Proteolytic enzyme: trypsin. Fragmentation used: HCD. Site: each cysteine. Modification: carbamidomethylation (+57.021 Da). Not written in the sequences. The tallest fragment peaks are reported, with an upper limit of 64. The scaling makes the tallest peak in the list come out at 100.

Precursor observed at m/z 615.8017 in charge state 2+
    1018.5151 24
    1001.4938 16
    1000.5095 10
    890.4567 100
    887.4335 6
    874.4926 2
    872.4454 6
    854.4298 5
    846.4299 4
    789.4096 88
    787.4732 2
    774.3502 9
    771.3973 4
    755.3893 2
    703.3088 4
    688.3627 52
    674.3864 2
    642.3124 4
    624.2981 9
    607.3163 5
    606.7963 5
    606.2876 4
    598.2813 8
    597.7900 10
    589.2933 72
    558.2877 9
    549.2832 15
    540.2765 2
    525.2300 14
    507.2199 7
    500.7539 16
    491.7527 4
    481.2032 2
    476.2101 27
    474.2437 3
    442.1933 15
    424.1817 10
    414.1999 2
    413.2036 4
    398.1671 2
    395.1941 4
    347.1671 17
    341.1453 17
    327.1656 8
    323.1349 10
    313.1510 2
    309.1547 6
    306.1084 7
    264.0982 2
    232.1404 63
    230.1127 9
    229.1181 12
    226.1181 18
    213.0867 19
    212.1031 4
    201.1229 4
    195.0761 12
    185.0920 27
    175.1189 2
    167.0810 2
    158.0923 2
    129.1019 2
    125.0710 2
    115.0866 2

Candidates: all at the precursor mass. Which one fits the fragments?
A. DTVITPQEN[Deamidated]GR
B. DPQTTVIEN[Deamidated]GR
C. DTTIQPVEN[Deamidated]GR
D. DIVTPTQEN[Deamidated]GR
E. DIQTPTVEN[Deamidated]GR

Final answer: B, DPQTTVIEN[Deamidated]GR. Ion matches (b and y): 6 for A, 15 for B, 6 for C, 7 for D and 7 for E.

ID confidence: 0.99
Explained peaks: 175.1189 y1+ +R, 232.1404 y2+ +G, 347.1671 y3+ +N[Deamidated], 476.2101 y4+ +E, 589.2933 y5+ +I, 688.3627 y6+ +V, 789.4096 y7+ +T, 890.4567 y8+ +T, 1018.5151 y9+ +Q, 558.2877 y10++ +P, 213.0867 b2+ +DP, 341.1453 b3+ +Q, 442.1933 b4+ +T, 642.3124 b6+ +TV, 755.3893 b7+ +I, 158.0923 y1-NH3+, 771.3973 y7-H2O+, 872.4454 y8-H2O+, 1000.5095 y9-H2O+, 1001.4938 y9-NH3+, 500.7539 y9-H2O++, 549.2832 y10-H2O++, 195.0761 b2-H2O+, 323.1349 b3-H2O+, 424.1817 b4-H2O+, 525.2300 b5-H2O+, 624.2981 b6-H2O+, 185.0920 a2+, 313.1510 a3+, 414.1999 a4+, 606.7963 precursor-H2O++, 201.1229 int. TV, 212.1031 int. QT-H2O, 226.1181 int. PQ, 230.1127 int. QT, 309.1547 int. PQT-H2O, 327.1656 int. PQT